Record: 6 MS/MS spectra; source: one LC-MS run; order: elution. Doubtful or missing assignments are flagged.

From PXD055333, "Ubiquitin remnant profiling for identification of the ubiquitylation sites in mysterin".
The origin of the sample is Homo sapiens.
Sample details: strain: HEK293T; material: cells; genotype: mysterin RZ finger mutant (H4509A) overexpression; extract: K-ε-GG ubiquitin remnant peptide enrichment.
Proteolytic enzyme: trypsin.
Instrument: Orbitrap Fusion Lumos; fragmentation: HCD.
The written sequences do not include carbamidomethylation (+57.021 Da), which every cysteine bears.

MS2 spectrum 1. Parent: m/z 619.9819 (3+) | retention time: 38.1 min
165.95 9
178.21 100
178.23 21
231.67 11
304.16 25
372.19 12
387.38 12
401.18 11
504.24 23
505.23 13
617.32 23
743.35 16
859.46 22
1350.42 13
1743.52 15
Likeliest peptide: KEEEVQQQK[+114.0429]LAEER (prob. 85%)
Explained intensity: 37% | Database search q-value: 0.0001 | Order taken from the database: K1-Q6, A11-E12, E13-R14
Peak labels: 304.16 y2+, 372.19 b6++, 504.24 y4+, 617.32 y5+, 743.35 b6+, 859.46 y6+

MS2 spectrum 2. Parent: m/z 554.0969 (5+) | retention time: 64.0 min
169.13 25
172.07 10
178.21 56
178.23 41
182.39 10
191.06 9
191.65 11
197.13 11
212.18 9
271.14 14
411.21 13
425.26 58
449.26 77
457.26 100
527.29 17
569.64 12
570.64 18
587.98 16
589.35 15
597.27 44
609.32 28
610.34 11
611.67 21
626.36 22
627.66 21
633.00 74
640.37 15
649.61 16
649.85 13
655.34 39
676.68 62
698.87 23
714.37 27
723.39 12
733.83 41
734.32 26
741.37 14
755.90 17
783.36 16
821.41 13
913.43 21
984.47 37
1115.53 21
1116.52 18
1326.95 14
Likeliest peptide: GNIK[+114.0429]VLM[+15.9949]ATNRPDTLDPALMRPGR (prob. 65%); alternatively GNIK[+114.0429]VLMATNRPDTLDPALM[+15.9949]RPGR (prob. 25%)
Too few site-determining ions to place the modification firmly.
Peak labels (top candidate): 172.07 b2+, 449.26 y8++, 527.29 b4+, 626.36 b5+, 627.66 y17+++, 676.68 y18+++, 714.37 y19+++, 821.41 b14++

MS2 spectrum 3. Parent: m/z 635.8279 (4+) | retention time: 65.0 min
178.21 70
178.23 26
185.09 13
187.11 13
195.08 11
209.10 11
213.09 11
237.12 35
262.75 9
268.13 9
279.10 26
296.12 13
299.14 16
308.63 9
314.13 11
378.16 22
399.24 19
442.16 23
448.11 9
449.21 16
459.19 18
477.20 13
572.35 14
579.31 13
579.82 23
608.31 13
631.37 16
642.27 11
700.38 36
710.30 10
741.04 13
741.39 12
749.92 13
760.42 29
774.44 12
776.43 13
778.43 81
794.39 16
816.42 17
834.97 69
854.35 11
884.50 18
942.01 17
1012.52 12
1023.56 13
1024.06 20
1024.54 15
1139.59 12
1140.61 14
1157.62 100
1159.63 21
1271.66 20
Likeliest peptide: ETTYYDVLGVK[+114.0429]PNATQEELKK (prob. 90%)
Explained intensity: 43% | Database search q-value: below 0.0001 | Order taken from the database: E1-D6, P12-T15, Q16-K21
Peak labels: 213.09 b2-H2O+, 279.10 internal YD, 314.13 b3-H2O+, 378.16 internal YDV, 399.24 internal GVK[+114.0429], 442.16 internal YYD, 477.20 b4-H2O+, 579.31 y10++, 700.38 y11++, 749.92 y12++, 774.44 y6+, 778.43 y13++, 834.97 y14++, 884.50 y15++, 1157.62 y10+

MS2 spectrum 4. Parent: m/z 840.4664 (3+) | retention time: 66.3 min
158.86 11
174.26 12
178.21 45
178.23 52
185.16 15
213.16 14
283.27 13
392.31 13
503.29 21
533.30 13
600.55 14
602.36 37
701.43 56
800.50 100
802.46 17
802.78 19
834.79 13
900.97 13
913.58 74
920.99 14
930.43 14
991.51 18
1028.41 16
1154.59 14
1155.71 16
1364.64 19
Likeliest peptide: IVADKDYSVTANSK[+114.0429]IVVVTAGVR (prob. 90%)
Explained intensity: 60% | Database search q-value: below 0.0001 | Order taken from the database: A3-V9, T10-S13, T19-R23
Peak labels: 185.16 a2+, 213.16 b2+, 503.29 y5+, 602.36 y6+, 701.43 y7+, 800.50 y8+, 802.78 y22+++, 834.79 p-NH3+++, 900.97 b16-H2O++, 913.58 y9+, 991.51 b9+, 1155.71 y10+

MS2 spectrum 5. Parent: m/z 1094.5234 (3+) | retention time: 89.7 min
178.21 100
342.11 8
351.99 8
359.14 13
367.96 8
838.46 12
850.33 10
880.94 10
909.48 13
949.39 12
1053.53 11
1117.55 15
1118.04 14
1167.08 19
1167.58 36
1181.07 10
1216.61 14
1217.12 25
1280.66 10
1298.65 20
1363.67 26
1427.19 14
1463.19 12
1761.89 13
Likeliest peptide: WGDAGAEYVVESTGVFTTMEK[+114.0429]AGAHLQGGAK (prob. 90%)
Explained intensity: 38% | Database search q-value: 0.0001 | Order taken from the database: W1-D3, A4-Y8, E11-V15, F16-M19, E20-K21, G23-K31
Peak labels: 359.14 b3+, 838.46 y9+, 850.33 b8+, 880.94 y16++, 909.48 y10+, 949.39 b9+, 1117.55 y21++, 1167.08 y22++, 1167.58 y22++ M+1, 1216.61 y23++, 1280.66 y12+

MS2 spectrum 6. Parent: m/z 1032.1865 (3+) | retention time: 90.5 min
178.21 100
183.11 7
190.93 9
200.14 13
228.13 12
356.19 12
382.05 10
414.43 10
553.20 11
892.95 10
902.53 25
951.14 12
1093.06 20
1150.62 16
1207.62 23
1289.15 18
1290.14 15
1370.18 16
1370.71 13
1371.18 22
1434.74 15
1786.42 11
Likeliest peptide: NLQYYDISAK[+114.0429]SNYNFEKPFLWLAR (prob. 50%); alternatively NLQYYDISAKSNYNFEK[+114.0429]PFLWLAR (prob. 5%)
Too few site-determining ions to place the modification firmly.
Peak labels (top candidate): 200.14 a2+, 228.13 b2+, 356.19 b3+, 892.95 y14++, 902.53 y7+, 1093.06 y17++, 1370.18 y21++